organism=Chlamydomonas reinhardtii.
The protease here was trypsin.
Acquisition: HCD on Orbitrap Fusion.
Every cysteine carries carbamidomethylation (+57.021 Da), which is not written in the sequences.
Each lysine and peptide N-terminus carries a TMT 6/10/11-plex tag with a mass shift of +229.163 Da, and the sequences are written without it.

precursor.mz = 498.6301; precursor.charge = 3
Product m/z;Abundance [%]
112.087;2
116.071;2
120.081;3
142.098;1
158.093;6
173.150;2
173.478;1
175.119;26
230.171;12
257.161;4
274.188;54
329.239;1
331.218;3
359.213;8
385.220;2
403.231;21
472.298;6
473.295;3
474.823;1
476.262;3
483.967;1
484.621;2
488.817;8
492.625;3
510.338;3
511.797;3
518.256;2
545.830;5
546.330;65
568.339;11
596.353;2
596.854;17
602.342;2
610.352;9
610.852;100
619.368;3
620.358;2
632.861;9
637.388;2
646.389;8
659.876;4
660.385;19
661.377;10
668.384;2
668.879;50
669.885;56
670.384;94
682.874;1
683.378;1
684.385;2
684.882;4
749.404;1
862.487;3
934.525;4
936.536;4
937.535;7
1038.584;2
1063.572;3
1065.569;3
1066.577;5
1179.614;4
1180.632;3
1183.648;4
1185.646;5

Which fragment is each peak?
* 112.087 = imm R-NH3
* 120.081 = imm F
* 158.093 = y1-NH3+
* 175.119 = y1+
* 230.171 = whole tag
* 257.161 = y2-NH3+
* 274.188 = y2+
* 331.218 = a1+
* 359.213 = b1+
* 385.220 = y3-H2O+
* 403.231 = y3+
* 472.298 = b2+
* 473.295 = int. KD
* 488.817 = b4++
* 492.625 = prec-H2O+++
* 511.797 = y6++
* 518.256 = y4+
* 546.330 = b5++
* 568.339 = y7++
* 602.342 = b6-NH3++
* 610.852 = b6++
* 619.368 = b3+
* 620.358 = int. FKD
* 660.385 = b7++
* 749.404 = int. FKDE

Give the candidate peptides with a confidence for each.
ELFKDEVR
Confidence in the match: high

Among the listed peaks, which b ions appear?
b1, b2, b3, b4, b5, b6 and b7.